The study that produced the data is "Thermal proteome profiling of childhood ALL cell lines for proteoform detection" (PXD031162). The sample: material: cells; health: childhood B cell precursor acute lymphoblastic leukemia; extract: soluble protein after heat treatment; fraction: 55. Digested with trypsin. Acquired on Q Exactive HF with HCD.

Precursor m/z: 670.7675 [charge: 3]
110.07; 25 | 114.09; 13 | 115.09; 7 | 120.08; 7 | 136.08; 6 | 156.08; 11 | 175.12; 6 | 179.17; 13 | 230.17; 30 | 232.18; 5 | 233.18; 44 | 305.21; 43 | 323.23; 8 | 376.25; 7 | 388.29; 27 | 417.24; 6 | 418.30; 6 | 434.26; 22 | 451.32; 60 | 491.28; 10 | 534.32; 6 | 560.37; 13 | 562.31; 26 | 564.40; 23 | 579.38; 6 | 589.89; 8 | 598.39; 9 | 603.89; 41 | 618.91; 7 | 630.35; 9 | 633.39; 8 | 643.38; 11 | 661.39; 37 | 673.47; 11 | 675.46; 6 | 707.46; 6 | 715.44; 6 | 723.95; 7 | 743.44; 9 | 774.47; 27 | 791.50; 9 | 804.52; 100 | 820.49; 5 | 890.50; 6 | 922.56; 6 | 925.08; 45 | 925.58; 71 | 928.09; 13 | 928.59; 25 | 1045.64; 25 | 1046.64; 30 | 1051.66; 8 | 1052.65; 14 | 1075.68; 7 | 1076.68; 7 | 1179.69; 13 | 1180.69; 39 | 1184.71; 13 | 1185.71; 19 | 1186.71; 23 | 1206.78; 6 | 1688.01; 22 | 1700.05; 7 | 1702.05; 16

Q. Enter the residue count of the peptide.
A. Residues: 10.

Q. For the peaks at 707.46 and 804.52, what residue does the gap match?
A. The gap comes to 97.06. The residue that fits is proline (P), residue mass 97.05.

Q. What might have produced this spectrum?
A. (tmtpro)-EGAVLK(tmtpro)PE(me)LK(tmtpro)
Chance of being right: 90%

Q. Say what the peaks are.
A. cleaved tag (305.21), b(1) (434.26), y(1) (451.32), b(2) (491.28), a(3) (534.32), b(3) (562.31), y(2) (564.40), b(6) 2+ (603.89), y(5) 2+ (618.91), a(4) (633.39), b(4)-H2O (643.38), b(4) (661.39), y(6) 2+ (675.46), y(3) (707.46), b(8) 2+ (723.95), b(5) (774.47), y(4) (804.52), b(6) (1206.78)

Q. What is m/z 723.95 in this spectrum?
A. You are looking at b(8) 2+ at m/z 723.95, which corresponds to the first 8 residues (EGAVLKPE), charge 2+.

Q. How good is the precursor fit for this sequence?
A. m/z calculated: 670.7642. Resulting error: +5.0 ppm.

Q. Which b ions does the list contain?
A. b1, b2, b3, b4, b5, b6 and b8.